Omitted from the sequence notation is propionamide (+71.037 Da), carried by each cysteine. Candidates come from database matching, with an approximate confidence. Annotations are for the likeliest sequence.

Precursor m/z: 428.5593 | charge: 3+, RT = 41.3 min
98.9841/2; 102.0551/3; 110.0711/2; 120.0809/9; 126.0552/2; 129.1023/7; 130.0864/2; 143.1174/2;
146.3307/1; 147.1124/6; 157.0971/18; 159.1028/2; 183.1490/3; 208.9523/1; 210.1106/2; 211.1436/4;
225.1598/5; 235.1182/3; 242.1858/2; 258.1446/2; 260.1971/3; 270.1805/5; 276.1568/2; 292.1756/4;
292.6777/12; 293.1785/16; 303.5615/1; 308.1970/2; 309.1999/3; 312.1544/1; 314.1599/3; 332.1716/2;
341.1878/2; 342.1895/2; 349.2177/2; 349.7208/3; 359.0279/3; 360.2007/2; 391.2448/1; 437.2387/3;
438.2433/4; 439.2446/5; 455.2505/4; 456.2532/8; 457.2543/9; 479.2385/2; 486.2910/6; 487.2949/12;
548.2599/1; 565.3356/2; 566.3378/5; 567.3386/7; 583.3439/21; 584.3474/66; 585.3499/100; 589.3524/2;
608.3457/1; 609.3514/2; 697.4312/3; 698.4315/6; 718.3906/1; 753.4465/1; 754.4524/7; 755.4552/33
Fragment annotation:
y1: 147.1124
y2: 260.1971
y5: 589.3524
y6: 718.3906
b2: 235.1182
b3: 332.1716
b4: 479.2385
y1-H2O: 129.1023
y1-NH3: 130.0864
y2-H2O: 242.1858
b3-H2O: 314.1599
b5-H2O: 548.2599
imm. E: 102.0551
imm. H: 110.0711
imm. F: 120.0809
Peptide: HPPFSEDTILK (0.90)
PTMs: none
Theoretical neutral mass: 1282.6558 Da
Mass error: +0.2 ppm
Matched intensity: 10%
Backbone bonds with an ion: 7 of 10
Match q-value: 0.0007
Species: Bos taurus
Residues the ladder does not order: H1-P2, D7-I9

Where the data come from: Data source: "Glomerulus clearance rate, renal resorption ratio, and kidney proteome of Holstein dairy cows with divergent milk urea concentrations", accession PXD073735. Material from Bos taurus was analysed. Conditions of this sample: strain: German Holstein; material: kidney cortex and medulla; medium: total mixed ration, 15% crude protein. Peptides were generated by digestion with trypsin. Source instrument: Q Exactive HF.